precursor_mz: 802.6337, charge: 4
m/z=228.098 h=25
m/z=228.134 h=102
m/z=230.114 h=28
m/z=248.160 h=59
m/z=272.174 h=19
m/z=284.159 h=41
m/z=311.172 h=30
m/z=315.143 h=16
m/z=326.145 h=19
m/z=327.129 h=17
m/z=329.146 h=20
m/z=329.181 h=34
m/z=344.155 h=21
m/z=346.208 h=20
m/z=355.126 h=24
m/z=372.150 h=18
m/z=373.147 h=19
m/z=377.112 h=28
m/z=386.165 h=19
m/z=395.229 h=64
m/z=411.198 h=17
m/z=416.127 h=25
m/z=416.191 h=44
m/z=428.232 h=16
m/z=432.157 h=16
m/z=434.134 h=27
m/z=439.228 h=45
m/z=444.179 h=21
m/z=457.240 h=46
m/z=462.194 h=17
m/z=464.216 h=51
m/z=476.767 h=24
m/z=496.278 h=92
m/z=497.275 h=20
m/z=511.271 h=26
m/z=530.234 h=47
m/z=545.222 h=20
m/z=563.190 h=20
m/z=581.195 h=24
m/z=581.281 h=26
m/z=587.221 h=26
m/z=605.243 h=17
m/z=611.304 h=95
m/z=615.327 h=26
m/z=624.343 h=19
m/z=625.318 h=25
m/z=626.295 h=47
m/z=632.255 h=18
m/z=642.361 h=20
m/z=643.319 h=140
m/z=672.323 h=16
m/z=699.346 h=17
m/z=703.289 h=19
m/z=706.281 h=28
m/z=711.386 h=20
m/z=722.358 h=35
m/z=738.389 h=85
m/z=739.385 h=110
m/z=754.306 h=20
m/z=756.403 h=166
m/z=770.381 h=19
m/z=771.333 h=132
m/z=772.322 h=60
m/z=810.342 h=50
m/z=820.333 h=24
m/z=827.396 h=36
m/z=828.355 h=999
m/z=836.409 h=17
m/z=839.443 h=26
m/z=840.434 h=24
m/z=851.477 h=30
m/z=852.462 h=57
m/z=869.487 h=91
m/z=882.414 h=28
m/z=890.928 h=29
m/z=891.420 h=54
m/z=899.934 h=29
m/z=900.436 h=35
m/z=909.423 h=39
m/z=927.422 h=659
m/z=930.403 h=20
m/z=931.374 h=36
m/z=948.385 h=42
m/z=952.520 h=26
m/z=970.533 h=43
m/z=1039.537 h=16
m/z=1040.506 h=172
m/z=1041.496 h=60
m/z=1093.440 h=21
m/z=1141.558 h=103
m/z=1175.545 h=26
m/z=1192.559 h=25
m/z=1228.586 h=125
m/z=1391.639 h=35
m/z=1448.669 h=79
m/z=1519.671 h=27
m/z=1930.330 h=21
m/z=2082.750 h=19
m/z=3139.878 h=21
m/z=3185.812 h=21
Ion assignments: no ion series assigned
Candidates, best first: no reliable match
Precursor neutral mass: 3206.506 Da

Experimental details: Enzyme used for proteolysis: trypsin. Which instrument and fragmentation? Q Exactive and HCD.